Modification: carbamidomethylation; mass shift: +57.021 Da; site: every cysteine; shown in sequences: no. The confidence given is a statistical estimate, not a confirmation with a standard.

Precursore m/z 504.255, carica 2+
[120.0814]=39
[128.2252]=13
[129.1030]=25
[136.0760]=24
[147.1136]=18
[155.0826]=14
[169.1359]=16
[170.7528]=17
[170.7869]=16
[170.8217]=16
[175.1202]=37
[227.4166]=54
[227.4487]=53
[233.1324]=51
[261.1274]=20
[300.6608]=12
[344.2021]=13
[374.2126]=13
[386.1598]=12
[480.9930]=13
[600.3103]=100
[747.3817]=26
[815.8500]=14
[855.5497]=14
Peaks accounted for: 120.0814: imm(F) | 175.1202: y1 | 233.1324: a2 | 261.1274: b2 | 300.6608: y5²⁺ | 374.2126: y3 | 600.3103: y5 | 747.3817: y6
Putative peptide: M[+15.9949]LFPEAQR
Estimated probability: 95%
PTMs: oxidation on M1 | Share of listed intensity explained: 47% | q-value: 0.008 | Protein's organism: Homo sapiens | Neutral mass: 1006.495 Da | Stretches of unproven order: M1-L2, P4-E5, A6-Q7

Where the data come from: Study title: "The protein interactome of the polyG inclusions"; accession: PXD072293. Origin (species): Homo sapiens. Sample details: strain: HEK293T; material: cells; genotype: nuclear polyG-EGFP overexpression; treatment: transfection with polyG-EGFP plasmid; time: 48 hours post transfection; extract: purified sarcosyl-insoluble inclusion fraction. The enzyme used for digestion was trypsin. The spectra come from timsTOF Pro, and fragmentation was by HCD.